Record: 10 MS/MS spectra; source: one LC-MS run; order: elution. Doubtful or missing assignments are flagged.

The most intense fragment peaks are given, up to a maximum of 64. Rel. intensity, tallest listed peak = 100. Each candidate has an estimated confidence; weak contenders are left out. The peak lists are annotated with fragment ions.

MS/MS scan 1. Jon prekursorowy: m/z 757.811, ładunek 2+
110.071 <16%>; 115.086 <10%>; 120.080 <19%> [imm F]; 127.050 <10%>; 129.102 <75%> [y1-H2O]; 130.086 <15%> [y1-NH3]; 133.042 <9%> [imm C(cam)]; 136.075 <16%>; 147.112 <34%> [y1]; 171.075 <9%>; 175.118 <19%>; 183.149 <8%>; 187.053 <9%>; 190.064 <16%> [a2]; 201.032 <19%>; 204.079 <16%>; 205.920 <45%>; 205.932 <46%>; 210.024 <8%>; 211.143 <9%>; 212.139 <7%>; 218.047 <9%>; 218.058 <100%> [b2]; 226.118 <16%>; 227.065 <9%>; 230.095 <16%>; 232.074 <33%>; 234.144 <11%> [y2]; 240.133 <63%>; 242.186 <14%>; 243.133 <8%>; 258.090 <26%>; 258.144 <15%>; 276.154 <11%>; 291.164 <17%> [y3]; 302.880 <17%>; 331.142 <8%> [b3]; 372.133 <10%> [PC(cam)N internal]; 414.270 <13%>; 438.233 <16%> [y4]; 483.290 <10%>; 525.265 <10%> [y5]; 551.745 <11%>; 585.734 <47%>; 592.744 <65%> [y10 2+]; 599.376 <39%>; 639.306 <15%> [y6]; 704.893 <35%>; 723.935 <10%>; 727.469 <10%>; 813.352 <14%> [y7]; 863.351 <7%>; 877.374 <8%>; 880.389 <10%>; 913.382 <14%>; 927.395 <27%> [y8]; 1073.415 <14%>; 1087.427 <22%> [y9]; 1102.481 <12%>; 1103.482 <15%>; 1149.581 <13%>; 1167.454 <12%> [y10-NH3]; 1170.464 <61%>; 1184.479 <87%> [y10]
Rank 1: GC(cam)LPC(cam)NC(pam)NSFGSK, 90%
PTMs: carbamidomethylation on C2, carbamidomethylation on C5 and propionamide on C7; Elemental formula: C60H95N19O21S3; Explained intensity: 42%; Bond coverage: 11 of 12; Precursor neutral mass: 1513.607 Da; Residues the ladder does not order: G1-C2

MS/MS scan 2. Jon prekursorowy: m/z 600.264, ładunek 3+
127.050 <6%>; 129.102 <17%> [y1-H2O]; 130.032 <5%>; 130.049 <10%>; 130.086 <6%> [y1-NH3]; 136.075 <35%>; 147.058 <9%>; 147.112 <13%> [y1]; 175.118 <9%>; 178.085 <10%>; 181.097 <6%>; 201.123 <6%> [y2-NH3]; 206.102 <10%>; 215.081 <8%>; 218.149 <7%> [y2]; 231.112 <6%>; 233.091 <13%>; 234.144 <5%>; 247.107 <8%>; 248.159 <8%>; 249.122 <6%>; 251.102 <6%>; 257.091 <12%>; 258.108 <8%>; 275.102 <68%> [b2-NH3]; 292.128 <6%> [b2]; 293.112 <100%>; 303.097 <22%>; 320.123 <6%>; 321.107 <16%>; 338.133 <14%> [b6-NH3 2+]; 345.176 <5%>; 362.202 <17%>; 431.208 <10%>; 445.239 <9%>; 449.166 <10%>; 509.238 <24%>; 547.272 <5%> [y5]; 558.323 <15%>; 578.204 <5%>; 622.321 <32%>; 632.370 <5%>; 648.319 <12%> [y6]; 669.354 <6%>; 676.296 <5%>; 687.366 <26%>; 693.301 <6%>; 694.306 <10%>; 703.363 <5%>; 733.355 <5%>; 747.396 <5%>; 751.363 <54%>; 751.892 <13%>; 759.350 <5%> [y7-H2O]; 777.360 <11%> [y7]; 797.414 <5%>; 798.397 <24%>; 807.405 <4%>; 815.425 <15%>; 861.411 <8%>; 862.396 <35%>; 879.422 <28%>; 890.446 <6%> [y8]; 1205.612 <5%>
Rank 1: KM(diox)EDGVGC(cam)LETAEEAK, 35%
Precursor neutral mass: 1797.770 Da

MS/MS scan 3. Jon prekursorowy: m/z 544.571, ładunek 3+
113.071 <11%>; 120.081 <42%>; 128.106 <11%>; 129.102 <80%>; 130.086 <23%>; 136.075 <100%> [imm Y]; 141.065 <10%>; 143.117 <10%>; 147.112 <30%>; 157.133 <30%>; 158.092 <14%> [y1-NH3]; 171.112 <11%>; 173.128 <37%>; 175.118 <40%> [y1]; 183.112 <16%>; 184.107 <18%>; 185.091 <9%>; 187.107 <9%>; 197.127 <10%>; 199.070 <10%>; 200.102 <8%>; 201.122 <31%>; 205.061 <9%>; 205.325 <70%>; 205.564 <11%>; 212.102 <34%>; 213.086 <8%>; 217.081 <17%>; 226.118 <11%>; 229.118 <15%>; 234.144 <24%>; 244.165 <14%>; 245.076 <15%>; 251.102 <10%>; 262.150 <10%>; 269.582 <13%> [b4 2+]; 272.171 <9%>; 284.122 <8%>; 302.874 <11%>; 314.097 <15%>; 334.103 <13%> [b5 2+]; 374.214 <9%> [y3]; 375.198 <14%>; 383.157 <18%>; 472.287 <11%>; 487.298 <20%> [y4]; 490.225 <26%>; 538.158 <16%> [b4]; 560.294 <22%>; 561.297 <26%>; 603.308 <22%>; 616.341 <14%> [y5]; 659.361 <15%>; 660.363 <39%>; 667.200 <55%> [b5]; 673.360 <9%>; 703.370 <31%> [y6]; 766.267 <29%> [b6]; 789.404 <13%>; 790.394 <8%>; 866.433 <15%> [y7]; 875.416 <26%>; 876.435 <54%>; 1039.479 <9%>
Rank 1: ARQEEVYSELQAR and an iron(III) ion in place of three protons (+52.911 Da), position not fixed by the fragments, 90%
Precursor neutral mass: 1630.691 Da

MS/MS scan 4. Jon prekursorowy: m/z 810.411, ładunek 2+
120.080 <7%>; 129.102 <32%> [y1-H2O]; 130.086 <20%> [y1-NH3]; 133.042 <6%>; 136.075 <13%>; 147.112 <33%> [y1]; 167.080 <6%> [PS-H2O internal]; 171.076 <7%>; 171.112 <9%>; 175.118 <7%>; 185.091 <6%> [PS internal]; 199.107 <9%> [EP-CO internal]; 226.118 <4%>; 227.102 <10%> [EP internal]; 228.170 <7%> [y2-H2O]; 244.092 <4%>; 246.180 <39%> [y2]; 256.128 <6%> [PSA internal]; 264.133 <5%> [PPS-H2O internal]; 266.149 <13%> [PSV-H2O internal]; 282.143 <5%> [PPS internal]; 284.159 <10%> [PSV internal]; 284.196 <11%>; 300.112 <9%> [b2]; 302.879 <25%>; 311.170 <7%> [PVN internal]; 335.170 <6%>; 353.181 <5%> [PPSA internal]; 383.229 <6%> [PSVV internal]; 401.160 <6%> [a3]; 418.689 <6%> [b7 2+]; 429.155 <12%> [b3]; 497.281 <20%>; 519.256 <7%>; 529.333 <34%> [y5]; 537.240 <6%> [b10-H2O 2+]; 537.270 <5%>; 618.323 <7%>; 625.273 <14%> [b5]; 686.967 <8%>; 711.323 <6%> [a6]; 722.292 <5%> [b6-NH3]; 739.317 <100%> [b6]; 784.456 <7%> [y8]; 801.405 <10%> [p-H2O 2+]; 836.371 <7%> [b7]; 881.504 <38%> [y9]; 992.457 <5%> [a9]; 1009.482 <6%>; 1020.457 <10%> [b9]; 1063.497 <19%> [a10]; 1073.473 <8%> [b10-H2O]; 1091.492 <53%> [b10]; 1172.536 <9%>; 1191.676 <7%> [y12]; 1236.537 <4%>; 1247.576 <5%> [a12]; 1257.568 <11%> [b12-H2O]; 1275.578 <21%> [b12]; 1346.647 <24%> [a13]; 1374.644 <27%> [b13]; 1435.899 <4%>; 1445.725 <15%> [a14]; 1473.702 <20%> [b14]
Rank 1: C(pyrocam)REPVNPPSAPSVVK, 75%
Precursor neutral mass: 1618.807 Da

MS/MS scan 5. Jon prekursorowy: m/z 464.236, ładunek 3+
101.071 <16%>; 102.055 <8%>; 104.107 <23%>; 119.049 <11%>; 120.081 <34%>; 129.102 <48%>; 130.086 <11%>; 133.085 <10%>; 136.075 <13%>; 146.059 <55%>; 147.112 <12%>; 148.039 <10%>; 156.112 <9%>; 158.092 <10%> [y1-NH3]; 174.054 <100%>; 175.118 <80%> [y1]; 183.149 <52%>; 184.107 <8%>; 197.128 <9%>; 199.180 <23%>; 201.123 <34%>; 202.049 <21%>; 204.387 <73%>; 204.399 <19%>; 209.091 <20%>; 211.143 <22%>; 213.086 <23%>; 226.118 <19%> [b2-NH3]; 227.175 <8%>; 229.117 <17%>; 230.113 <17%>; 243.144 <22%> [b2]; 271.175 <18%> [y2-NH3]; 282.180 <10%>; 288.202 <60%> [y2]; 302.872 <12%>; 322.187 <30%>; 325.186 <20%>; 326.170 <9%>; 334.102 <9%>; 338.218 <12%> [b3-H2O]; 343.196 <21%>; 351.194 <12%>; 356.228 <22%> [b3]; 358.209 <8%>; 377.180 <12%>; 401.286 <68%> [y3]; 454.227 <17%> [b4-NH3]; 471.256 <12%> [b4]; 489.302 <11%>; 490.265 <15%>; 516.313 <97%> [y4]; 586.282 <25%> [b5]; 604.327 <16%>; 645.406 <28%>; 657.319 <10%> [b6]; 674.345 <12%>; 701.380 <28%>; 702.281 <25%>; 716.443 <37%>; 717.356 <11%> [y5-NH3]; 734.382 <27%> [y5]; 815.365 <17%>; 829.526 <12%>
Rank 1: NKLDDAW(diox)DLLR, 90%
PTMs: dioxidation on W7; Elemental formula: C60H95N17O21; Explained intensity: 33%; Bond coverage: 9 of 10; Precursor neutral mass: 1389.686 Da; Residues the ladder does not order: N1-K2

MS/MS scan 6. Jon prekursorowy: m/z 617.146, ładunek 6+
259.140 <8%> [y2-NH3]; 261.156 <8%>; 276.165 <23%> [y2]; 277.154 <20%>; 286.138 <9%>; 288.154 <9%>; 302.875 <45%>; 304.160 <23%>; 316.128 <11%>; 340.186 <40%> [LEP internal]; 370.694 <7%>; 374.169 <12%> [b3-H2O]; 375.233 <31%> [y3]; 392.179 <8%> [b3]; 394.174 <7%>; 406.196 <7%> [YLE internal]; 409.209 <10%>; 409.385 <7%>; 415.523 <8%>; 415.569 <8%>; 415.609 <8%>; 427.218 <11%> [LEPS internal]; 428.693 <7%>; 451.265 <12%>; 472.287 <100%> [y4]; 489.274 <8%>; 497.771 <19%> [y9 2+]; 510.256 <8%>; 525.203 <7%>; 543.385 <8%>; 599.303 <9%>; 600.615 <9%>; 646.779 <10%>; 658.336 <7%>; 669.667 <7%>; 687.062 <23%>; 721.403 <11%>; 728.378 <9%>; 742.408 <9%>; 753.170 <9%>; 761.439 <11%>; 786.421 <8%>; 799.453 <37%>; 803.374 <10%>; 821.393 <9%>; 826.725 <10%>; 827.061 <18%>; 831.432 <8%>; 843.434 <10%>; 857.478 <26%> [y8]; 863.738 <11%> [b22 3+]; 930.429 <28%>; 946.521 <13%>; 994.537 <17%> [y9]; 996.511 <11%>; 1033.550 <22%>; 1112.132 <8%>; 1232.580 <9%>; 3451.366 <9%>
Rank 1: EVYLEPSEEHIEEVSLKEEAFTIHGTNLPVTR at M+2, 60%
Precursor neutral mass: 3696.832 Da (M+2 peak)

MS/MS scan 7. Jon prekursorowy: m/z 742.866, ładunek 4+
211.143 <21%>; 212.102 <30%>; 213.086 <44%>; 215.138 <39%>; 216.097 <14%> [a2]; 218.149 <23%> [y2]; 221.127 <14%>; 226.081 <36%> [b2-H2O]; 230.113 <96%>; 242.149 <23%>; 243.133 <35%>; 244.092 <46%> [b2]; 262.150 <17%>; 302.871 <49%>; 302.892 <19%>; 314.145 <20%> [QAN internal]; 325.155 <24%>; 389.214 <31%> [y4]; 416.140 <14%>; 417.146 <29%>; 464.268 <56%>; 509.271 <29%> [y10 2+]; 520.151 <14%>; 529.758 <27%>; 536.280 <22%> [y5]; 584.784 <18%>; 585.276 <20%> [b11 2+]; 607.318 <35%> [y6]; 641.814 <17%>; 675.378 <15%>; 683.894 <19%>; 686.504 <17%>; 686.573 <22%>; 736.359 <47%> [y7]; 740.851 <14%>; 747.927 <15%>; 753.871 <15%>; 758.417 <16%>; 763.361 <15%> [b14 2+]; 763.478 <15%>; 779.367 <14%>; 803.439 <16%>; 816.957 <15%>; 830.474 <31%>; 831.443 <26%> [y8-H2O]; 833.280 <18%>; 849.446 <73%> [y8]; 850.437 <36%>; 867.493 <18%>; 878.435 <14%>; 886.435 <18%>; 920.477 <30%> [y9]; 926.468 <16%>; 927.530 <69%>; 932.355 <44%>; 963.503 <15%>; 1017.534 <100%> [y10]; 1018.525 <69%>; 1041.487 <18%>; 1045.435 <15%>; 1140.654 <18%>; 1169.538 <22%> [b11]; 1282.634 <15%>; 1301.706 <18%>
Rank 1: ENPN(deam)ANKGTLEDQIIQANPALEAFGNAK, 40% / ENPNAN(deam)KGTLEDQIIQANPALEAFGNAK, 35%
Precursor neutral mass: 2967.435 Da

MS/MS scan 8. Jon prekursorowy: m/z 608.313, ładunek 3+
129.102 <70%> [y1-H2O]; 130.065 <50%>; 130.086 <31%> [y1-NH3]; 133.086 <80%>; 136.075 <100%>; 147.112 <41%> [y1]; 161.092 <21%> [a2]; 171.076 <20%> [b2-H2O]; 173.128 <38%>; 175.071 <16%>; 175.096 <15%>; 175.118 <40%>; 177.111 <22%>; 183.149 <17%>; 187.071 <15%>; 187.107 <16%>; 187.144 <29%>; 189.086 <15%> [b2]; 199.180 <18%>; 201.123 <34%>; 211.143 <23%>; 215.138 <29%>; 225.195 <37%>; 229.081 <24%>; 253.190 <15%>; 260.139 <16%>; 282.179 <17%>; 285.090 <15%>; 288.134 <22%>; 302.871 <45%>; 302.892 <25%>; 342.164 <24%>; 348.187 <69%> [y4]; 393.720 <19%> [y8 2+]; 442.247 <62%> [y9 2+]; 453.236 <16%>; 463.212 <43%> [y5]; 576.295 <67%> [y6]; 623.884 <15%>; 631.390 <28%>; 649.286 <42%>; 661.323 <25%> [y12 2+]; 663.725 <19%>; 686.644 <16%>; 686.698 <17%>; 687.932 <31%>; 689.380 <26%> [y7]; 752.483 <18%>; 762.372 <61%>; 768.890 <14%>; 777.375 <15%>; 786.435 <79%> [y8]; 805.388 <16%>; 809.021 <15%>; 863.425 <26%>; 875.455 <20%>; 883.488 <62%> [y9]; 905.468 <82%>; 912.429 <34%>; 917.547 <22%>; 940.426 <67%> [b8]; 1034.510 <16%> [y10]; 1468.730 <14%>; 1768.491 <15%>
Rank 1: TSVTLTWEPPLLDGGSK with a sodium ion in place of a proton (+21.982 Da); the site is not settled, 90%
Precursor neutral mass: 1821.917 Da

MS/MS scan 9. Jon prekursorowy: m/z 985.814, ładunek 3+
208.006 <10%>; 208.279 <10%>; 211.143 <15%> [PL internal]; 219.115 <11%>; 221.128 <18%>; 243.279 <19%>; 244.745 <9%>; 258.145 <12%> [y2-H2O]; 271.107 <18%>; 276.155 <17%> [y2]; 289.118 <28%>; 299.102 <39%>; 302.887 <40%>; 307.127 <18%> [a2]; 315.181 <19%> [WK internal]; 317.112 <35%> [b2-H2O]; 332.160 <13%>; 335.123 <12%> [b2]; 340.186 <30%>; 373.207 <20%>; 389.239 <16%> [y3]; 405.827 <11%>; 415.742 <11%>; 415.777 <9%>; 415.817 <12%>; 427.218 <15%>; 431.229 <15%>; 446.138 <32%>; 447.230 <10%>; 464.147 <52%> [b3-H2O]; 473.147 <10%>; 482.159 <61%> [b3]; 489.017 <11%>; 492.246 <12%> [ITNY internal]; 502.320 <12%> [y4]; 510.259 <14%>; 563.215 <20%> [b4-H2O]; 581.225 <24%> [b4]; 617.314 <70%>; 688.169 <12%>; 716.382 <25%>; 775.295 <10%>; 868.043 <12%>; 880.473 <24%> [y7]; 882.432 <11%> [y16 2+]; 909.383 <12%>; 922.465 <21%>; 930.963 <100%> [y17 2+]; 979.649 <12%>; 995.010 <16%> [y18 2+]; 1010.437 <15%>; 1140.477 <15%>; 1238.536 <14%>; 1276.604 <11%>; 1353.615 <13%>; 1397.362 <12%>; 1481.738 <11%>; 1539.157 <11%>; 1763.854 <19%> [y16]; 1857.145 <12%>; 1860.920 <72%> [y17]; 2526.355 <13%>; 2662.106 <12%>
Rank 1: (ac)-EYM(ox)VISWKPPLDDGGSEITNYIIEK, 35%
Precursor neutral mass: 2954.420 Da

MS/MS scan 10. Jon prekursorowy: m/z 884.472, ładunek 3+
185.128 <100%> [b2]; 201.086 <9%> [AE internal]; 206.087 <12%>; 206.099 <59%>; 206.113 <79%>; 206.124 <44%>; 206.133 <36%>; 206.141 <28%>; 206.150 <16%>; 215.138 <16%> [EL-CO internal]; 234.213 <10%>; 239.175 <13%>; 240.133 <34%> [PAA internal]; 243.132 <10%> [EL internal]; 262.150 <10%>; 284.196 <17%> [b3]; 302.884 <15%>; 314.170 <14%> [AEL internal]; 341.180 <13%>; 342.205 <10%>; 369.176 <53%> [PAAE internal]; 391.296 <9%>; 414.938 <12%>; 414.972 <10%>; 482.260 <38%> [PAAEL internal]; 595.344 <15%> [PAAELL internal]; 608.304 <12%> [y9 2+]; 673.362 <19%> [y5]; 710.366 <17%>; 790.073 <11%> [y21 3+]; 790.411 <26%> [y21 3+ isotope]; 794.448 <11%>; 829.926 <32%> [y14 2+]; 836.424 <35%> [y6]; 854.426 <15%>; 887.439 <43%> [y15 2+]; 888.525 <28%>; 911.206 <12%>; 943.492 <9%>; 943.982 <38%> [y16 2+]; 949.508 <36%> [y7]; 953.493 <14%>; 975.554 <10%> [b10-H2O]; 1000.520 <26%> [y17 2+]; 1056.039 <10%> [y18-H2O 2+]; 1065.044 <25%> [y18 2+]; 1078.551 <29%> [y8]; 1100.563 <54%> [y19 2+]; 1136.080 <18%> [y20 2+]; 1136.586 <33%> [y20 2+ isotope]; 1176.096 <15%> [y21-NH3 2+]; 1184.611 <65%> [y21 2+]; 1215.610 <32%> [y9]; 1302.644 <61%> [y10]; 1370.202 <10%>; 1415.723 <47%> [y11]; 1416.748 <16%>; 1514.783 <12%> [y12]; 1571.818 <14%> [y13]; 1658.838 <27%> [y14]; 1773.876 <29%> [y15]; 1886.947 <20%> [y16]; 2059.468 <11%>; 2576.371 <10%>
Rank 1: ALVPAAELLDSGVISHELYQ(deam)QLQR, 35% / ALVPAAELLDSGVISHELYQQLQ(deam)R, 35% / ALVPAAELLDSGVISHELYQQ(deam)LQR, 30%
Precursor neutral mass: 2650.394 Da

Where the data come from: Origin (species): Mus musculus. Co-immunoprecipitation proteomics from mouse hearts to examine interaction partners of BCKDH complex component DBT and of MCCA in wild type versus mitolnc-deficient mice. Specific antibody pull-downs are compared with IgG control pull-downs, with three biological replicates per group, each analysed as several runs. Conditions of this sample: genotype: wild type; treatment: anti-MCCA antibody pull-down. enzyme=trypsin. Which instrument and fragmentation? Q Exactive and HCD.